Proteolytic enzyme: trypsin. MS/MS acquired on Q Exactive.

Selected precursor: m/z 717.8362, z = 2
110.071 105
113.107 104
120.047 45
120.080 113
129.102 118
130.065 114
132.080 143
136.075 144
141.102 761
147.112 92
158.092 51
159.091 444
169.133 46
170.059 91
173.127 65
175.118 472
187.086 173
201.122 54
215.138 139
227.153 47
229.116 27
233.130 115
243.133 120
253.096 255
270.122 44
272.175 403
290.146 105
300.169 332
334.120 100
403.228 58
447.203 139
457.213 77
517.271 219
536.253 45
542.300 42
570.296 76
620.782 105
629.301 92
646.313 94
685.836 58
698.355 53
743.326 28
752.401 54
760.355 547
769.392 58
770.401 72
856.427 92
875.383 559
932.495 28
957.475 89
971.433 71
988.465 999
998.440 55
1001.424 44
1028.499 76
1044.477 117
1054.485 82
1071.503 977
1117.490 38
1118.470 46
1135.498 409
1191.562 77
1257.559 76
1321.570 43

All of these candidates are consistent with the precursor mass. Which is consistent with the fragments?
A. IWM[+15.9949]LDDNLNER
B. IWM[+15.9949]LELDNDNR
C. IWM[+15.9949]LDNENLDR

Answer: C
For the b and y ions, the match counts are 8 for A, 7 for B and 12 for C.

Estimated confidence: secure, 99%
Interpreted peaks: y(1)-17 (158.092); imm W (159.091); y(1) (175.118); internal LD-28 (201.122); internal LD (229.116); a(2) (272.175); y(2) (290.146); b(2) (300.169); internal WM[+15.9949] (334.120); y(3) (403.228); b(3) (447.203); y(4) (517.271); y(5) (646.313); parent-64(2+) (685.836); y(6)-17 (743.326); y(6) (760.355); y(7) (875.383); y(8)-17 (971.433); y(8) (988.465); y(9)-64 (1071.503); y(9)-18 (1117.490); y(9)-17 (1118.470); y(9) (1135.498); y(10) (1321.570)